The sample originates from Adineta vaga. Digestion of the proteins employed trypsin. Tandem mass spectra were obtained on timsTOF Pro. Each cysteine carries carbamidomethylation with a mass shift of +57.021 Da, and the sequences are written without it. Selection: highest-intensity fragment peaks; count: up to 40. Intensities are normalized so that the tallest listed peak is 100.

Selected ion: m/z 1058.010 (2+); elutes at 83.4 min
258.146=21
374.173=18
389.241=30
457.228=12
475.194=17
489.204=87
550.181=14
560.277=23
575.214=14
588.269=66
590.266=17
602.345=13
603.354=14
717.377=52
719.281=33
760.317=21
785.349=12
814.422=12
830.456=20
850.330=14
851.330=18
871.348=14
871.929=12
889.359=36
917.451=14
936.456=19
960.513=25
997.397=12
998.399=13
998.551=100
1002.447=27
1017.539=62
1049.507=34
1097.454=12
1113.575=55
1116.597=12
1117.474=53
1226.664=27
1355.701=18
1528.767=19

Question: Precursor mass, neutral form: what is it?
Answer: 2114.005 Da, found by subtracting 1.00728 from the m/z and multiplying the difference by 2.

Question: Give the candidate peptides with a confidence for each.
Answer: MIEDVGDELDPALDNVLEK (prob. 0.99)

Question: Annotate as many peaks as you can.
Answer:
258.146  y2-H2O
374.173  b3
389.241  y3
457.228  internal IEDV
489.204  b4
560.277  a5
588.269  b5
602.345  y5
717.377  y6
760.317  b7
830.456  y7
871.348  b8-H2O
889.359  b8
998.551  y9
1002.447  b9
1049.507  precursor-NH3++
1113.575  y10
1117.474  b10
1226.664  y11
1355.701  y12

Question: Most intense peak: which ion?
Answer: m/z 998.551 is due to y9, that is, the last 9 residues (PALDNVLEK), charge 1+.

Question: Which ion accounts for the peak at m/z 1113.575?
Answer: m/z 1113.575 is identified as y10, representing the last 10 residues (DPALDNVLEK), charge 1+.

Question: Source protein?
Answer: Uncharacterized protein (XAT740_LOCUS52032, A0A816D998, Adineta ricciae), residues 1307 to 1325; it is shared, with other genes numbering 1.